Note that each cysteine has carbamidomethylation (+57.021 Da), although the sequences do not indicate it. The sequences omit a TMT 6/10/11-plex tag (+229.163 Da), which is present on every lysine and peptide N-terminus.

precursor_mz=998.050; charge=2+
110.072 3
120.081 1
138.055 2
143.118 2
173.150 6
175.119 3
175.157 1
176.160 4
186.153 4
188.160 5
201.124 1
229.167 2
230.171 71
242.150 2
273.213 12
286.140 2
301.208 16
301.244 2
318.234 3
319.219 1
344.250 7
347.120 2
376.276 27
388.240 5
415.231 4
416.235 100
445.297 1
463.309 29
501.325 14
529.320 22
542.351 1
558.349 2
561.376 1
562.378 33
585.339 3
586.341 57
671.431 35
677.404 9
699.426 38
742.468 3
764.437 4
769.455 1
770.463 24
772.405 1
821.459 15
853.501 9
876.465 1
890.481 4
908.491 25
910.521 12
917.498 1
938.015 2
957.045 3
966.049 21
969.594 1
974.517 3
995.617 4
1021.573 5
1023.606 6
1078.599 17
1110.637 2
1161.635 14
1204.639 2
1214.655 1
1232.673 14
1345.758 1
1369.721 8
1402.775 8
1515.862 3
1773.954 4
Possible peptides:
1) ADIGIAM[Oxidation]GISGSDVSK (confidence 99%)
Elemental formula: C79[13C]8H149N19[15N]2O29S
Monoisotopic mass: 1994.0760 Da
Bond coverage: 15 of 15
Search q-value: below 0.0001
Protein match: Sodium/potassium-transporting ATPase subunit alpha-2 (Atp1a2, Q6PIE5)
Position in protein: 725-740
Organism: Mus musculus
Order not shown by the fragments: none
Interpreted peaks: 416.235 = b2+, 230.171 = cleaved tag, 586.341 = b4+, 699.426 = b5+, 671.431 = a5+, 562.378 = y3+, 463.309 = y2+, 376.276 = y1+, 908.491 = y7+, 770.463 = b6+, 529.320 = b3+, 966.049 = precursor-CH4SO++, 1078.599 = y9+, 301.208 = b1+, 821.459 = y6+, 1232.673 = y11-CH4SO+, 501.325 = a3+, 1161.635 = y10-CH4SO+, 910.521 = b8-CH4SO+, 273.213 = a1+, 677.404 = y4+, 853.501 = b7-CH4SO+, 1369.721 = b13-CH4SO+, 1402.775 = y13-CH4SO+, 1023.606 = b9-CH4SO+, 1021.573 = y8+, 388.240 = a2+, 764.437 = y5+, 890.481 = y7-H2O+, 1515.862 = y14-CH4SO+, 742.468 = a6+, 974.517 = b8+, 286.140 = internal DIG, 347.120 = internal SGSD, 1110.637 = b10-CH4SO+, 558.349 = a4+, 242.150 = internal GIA, 917.498 = b7+, 201.124 = internal IS, 445.297 = y2-H2O+, 1345.758 = y12-CH4SO+

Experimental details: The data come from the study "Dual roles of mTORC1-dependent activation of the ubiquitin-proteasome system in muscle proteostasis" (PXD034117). The sample comes from Mus musculus. The sample: material: skeletal muscle. The proteins had been digested by trypsin. The spectra were recorded on Q Exactive HF.